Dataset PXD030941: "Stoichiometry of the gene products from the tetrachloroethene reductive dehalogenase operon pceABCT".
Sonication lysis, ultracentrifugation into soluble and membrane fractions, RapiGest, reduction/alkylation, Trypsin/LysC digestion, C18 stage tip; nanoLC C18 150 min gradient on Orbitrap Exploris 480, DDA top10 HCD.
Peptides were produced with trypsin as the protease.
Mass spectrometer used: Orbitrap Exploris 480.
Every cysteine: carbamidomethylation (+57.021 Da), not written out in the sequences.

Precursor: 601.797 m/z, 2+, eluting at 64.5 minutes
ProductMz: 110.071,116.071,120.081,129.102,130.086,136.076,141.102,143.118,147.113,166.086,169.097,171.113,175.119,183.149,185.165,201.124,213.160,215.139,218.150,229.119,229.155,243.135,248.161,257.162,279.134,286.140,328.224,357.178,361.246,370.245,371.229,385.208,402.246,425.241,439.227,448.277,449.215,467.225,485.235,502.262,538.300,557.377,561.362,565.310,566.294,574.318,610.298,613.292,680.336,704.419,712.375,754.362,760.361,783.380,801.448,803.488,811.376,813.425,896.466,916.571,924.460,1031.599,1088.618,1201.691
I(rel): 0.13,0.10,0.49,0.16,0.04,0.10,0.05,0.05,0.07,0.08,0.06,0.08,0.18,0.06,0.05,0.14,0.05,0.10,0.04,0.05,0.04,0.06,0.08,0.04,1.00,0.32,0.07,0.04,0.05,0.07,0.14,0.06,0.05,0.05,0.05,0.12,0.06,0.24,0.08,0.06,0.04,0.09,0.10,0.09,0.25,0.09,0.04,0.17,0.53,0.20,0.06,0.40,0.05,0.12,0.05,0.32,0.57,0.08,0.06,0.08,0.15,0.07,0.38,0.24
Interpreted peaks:
ion	m/z
y2+	279.134
b2+	229.119
b4+	467.225
b5+	566.294
b6+	680.336
b7+	811.376
b8+	924.460
b4-H2O+	449.215
a2+	201.124
a4+	439.227
a5+	538.300
a7+	783.380
a8+	896.466
immonium H	110.071
immonium Y	136.076
Top candidate: DITHVNMLPY - firm, 99%
PTMs: none
Formula: C54H83N13O16S
Cleavages seen: 6 of 9
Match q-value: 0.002
Residues the ladder does not order: D1-I2, T3-H4, P9-Y10